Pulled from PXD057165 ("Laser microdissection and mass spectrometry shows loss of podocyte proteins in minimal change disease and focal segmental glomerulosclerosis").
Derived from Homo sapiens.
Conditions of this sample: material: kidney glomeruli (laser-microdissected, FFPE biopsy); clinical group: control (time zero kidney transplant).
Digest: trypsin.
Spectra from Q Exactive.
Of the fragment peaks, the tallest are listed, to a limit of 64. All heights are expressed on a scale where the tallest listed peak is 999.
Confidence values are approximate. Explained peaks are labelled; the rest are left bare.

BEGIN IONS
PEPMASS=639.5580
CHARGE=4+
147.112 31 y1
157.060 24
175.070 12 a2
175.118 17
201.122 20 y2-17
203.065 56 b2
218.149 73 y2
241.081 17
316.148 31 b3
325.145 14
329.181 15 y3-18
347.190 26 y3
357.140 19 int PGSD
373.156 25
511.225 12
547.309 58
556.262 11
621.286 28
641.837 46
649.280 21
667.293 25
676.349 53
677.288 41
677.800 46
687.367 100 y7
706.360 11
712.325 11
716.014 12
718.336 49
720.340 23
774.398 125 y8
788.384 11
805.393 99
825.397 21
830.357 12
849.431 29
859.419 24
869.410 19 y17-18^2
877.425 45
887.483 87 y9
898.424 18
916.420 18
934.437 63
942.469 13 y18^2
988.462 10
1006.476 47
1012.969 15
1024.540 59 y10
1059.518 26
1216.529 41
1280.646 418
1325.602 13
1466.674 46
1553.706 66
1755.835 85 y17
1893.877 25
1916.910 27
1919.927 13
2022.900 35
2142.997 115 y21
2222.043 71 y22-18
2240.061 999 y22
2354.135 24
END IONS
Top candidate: SDLPGSDKDTEESGLHLSPTAAEAK (very strong, 99%)
Mods: none
Monoisotopic mass: 2554.2035 Da
Intensity explained: 54%
Cleavages seen: 12 of 24
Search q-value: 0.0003
Protein match: Isoform 2 of Na(+)/H(+) exchange regulatory cofactor NHE-RF2 (NHERF2, Q15599-2)
Taxon: Homo sapiens